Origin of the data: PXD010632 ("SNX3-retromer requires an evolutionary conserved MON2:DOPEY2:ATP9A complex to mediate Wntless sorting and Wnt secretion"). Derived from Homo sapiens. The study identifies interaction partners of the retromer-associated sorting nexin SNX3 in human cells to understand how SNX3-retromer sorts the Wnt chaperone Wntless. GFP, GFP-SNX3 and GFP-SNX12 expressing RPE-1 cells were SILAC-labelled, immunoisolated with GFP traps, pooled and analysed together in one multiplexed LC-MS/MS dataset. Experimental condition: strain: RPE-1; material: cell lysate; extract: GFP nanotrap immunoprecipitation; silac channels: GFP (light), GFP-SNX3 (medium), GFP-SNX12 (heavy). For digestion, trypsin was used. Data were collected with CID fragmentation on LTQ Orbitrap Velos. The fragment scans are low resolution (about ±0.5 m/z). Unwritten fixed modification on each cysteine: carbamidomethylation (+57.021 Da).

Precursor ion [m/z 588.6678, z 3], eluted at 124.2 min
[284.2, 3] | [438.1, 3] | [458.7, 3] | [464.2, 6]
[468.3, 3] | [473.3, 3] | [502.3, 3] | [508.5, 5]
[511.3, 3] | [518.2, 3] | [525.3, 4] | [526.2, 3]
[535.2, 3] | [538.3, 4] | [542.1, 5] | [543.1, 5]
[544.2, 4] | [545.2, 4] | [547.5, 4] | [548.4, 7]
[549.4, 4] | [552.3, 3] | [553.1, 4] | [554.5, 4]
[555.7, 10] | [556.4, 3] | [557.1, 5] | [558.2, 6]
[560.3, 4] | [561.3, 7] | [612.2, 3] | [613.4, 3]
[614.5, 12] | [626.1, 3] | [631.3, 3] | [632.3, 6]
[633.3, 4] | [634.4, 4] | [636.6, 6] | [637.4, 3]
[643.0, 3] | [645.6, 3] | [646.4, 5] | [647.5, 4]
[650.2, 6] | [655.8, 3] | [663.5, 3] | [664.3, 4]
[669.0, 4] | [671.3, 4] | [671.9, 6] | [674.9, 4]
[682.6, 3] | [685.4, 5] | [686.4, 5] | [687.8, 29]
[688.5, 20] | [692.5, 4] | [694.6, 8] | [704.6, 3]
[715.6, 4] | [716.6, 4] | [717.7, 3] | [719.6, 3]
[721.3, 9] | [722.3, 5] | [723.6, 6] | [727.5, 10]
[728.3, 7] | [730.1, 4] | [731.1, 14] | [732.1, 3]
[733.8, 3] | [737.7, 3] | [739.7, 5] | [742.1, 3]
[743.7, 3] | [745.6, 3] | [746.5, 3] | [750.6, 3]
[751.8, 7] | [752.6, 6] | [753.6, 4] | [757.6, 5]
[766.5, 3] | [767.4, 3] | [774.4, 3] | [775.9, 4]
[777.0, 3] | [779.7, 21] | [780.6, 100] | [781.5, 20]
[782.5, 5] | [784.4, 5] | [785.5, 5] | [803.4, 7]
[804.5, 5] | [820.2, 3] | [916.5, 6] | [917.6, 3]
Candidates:
* GM[+15.9949]GGAFVLVLYDEIK[+4.0251]K[+4.0251] - toss-up
* GM[+15.9949]GGAFVLVLYDELK[+4.0251]K[+4.0251] - toss-up
These differ only by I and L, which have the same mass.
Assignments for the first candidate:
| m/z | ion |
|---|---|
| 525.3 | y4 |
| 614.5 | y10^2 |
| 687.8 | y11^2 |
| 780.6 | y14^2 |
| 916.5 | y7 |
| 917.6 | y7 iso1 |